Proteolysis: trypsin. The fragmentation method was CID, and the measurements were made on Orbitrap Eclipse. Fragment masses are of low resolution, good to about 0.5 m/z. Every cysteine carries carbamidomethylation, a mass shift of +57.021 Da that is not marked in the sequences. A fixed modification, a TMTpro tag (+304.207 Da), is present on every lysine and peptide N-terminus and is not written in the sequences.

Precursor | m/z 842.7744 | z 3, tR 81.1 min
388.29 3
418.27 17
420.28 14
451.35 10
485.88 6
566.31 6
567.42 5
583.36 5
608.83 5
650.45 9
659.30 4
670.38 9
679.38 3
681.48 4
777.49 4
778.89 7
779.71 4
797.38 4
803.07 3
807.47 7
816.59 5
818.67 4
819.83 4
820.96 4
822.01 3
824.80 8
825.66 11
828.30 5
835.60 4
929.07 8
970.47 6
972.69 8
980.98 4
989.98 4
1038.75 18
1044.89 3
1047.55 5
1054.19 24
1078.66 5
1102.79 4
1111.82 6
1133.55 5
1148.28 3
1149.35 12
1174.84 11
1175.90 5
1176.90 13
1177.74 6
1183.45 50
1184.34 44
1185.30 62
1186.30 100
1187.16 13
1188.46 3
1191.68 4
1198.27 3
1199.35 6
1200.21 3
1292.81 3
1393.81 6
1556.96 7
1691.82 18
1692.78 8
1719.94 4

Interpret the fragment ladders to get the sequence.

The precursor at m/z 842.7744 with charge 3+ has a neutral mass of 2525.301 Da.

y series (read from the C-terminus; start 19.018, water plus a proton):
y1 451.35: +432.33 = K(+304.21)
y2 566.31: +114.96 = D
y4 835.60: +269.29 = possibly L/I + R
y6 1078.66: +243.06 = possibly D + Q, or E + N, or G + W, or R + S
y7 1191.68: +113.02 = L/I
y8 1292.81: +101.13 = T
y9 1393.81: +101.00 = T
y10 1556.96: +163.15 = Y
y11 1719.94: +162.98 = Y
Intact peptide (MH+) less the final y ion: 806.37 = a gap, not read here

Start at 1.007 (a proton) and follow the b series from the N-terminus:
b1 420.28: +419.27 = D with the terminal +304.21
b2 583.36: +163.08 = Y
b3 670.38: +87.02 = S
b4 807.47: +137.09 = H
b5 970.47: +163.00 = Y
b6 1133.55: +163.08 = Y
b 1691.82: +558.27 = a gap, not read here

Sequence with mass gaps: DYSHYYTTL[243.06][269.29]DK. L stands for leucine or isoleucine, which have the same mass.

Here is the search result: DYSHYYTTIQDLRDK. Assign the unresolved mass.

- QD: calculated 243.086, observed 243.06
- LR: calculated 269.185, observed 269.29
Peptide mass: 2525.305 Da (calculated).

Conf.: near certain
Annotation: 451.35 y1, 566.31 y2, 835.60 y4, 418.27 y4^2, 1078.66 y6, 1191.68 y7, 1292.81 y8, 1393.81 y9, 1556.96 y10, 778.89 y10^2, 1719.94 y11, 929.07 y12^2, 972.69 y13^2, 1054.19 y14^2, 420.28 b1, 583.36 b2, 670.38 b3, 807.47 b4, 970.47 b5, 485.88 b5^2, 1133.55 b6, 1691.82 b11, 980.98 b13^2, 1038.75 b14^2, 608.83 b7-H2O^2, 659.30 b8-H2O^2, 1692.78 b11 13C